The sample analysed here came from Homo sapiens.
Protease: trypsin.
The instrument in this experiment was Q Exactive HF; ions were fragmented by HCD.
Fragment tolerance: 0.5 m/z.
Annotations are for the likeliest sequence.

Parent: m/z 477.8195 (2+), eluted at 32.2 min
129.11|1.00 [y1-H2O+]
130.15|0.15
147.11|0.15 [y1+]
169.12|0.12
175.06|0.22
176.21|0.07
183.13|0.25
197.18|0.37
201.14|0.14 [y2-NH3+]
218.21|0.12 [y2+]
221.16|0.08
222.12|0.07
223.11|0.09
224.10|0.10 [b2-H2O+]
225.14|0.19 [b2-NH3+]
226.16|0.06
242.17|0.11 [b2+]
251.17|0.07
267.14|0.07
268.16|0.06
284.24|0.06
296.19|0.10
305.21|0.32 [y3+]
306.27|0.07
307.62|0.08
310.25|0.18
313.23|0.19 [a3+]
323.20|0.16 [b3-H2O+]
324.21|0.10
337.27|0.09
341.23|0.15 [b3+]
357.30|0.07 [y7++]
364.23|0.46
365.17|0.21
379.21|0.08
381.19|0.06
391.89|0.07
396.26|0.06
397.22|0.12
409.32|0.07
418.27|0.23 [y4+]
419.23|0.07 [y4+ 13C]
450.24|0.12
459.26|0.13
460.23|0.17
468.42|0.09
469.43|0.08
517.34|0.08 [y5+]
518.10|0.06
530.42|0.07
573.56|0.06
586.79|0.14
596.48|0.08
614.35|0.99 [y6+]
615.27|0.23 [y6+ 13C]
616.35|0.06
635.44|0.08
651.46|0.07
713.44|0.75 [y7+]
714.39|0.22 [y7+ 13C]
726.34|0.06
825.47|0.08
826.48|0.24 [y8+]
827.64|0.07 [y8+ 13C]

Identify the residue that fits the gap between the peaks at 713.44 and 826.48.
The observed gap, 113.04, agrees with the residue mass of leucine or isoleucine (L/I), 113.08.

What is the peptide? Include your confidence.
KLVPVLSAK
Chance of being right: 99%
Other candidates: none

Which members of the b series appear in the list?
b2 and b3.

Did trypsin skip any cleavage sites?
Missed cleavages: 1; C-terminal to K1.

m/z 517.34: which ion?
m/z 517.34 is assigned as y5+, that is, the last 5 residues (VLSAK), charge 1+.

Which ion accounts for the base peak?
The signal at m/z 129.11 is annotated y1-H2O+: the last residue (K), charge 1+ after loss of water.